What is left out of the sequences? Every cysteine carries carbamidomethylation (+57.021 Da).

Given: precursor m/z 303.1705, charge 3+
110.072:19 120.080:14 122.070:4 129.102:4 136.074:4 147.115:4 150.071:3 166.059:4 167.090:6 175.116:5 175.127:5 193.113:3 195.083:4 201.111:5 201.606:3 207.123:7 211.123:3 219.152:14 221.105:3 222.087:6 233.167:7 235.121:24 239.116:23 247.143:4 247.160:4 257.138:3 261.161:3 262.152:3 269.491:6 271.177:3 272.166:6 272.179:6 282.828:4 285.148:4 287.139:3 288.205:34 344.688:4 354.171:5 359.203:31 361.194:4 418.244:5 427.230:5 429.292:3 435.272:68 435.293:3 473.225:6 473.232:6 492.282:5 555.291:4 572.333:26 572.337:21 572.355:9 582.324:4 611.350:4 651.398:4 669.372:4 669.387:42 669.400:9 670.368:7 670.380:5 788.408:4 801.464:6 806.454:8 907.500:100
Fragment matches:
175.116	y1 +R
288.205	y2 +I
435.272	y3 +F
572.333	y4 +H
669.387	y5 +P
806.454	y6 +H
239.116	b2 +TH
473.225	b4 +PH
271.177	y2-NH3
418.244	y3-NH3
221.105	b2-H2O
211.123	a2
907.500	prec
110.072	Imm-H
120.080	Imm-F
Best hit: THPHFIR
Reliability: confident, 99%
Competing matches: -
Modifications: none
Calculated mass: 906.4824 Da
Precursor mass error: +8.0 ppm
Bonds covered: 6 of 6
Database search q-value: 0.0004
Residues whose order the peaks leave open: none

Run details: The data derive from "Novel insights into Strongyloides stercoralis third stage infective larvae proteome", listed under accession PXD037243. Origin (species): Strongyloides stercoralis. Sample details: material: infective third-stage larvae (iL3); time: 3 days agar plate culture; extract: RapiGest SF in TEAB lysate, tryptic digest. The peptides come from proteins digested with trypsin. These spectra were measured on TripleTOF 5600.